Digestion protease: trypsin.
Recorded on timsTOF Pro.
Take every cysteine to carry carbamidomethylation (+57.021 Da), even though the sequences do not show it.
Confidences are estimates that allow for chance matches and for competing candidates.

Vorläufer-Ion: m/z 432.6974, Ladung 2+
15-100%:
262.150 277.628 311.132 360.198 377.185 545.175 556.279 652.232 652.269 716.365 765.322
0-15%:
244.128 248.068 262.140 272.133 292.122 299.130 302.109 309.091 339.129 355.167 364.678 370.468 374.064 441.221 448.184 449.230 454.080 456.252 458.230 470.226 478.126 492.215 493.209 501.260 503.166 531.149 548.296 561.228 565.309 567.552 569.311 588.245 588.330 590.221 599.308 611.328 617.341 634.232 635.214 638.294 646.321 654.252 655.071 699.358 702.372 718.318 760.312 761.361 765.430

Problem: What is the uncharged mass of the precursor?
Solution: 863.380 Da, calculated as (m/z − 1.00728) × 2.

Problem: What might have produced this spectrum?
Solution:
#1 VLCDDSR (secure)

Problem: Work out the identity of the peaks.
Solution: 262.15: y2 | 492.22: y4 | 652.23: y5 | 765.32: y6 | 634.23: y5-H2O | 635.21: y5-NH3 | 478.13: int. CDDS

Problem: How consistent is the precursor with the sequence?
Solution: Since the calculated m/z is 432.6976, the error works out to -0.5 ppm.

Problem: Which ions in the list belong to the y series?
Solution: y2, y4, y5 and y6.

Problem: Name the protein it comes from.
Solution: Succinic semialdehyde dehydrogenase (CCNA_03242, A0A0H3CEE2), residues 219 to 225.